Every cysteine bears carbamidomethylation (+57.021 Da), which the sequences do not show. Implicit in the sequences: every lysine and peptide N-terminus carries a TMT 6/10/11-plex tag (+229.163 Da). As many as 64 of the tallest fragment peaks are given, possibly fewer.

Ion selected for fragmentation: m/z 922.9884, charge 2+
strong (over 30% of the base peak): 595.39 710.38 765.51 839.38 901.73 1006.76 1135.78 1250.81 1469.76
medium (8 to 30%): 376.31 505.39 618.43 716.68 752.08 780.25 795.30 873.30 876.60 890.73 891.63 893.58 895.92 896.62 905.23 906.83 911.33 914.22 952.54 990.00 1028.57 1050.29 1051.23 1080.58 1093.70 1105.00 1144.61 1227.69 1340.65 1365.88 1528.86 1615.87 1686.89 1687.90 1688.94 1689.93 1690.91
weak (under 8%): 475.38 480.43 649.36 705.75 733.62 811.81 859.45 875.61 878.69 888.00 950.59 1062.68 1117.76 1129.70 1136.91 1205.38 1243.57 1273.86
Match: SYN(+0.98)DELQFLEK (confidence 99%)
Precursor error: +0.7 ppm | Share of listed intensity explained: 51% | Bonds covered: 10 of 10 | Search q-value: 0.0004 | Taxon: Homo sapiens | Residues the ladder does not order: none
Fragment assignments:
| m/z | ion |
|---|---|
| 376.31 | y1 |
| 505.39 | y2 |
| 618.43 | y3 |
| 765.51 | y4 |
| 893.58 | y5 |
| 1006.76 | y6 |
| 1135.78 | y7 |
| 1250.81 | y8 |
| 1365.88 | y9 |
| 1528.86 | y10 |
| 480.43 | b2 |
| 595.39 | b3 |
| 710.38 | b4 |
| 839.38 | b5 |
| 952.54 | b6 |
| 1080.58 | b7 |
| 1227.69 | b8 |
| 1340.65 | b9 |
| 1469.76 | b10 |
| 875.61 | y5-H2O |
| 876.60 | y5-NH3 |
| 1117.76 | y7-H2O |
| 1062.68 | b7-H2O |
| 914.22 | prec-H2O^2 |
| 1136.91 | y7 isotope |

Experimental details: Derived from Homo sapiens. Experimental condition: run type: fraction series; strain: Jurkat; material: cells; health: T-cell acute lymphoblastic leukemia cell line; time: 4 hours; tmt channels: vehicle (DMSO) x3, ALV1 1 µM, ALV2 1 µM; fraction: 11. Cleavage enzyme: trypsin. Peptides were fragmented with CID and the spectra were recorded on Orbitrap Fusion Lumos. Low-resolution MS/MS; allow 0.5 m/z on fragment masses.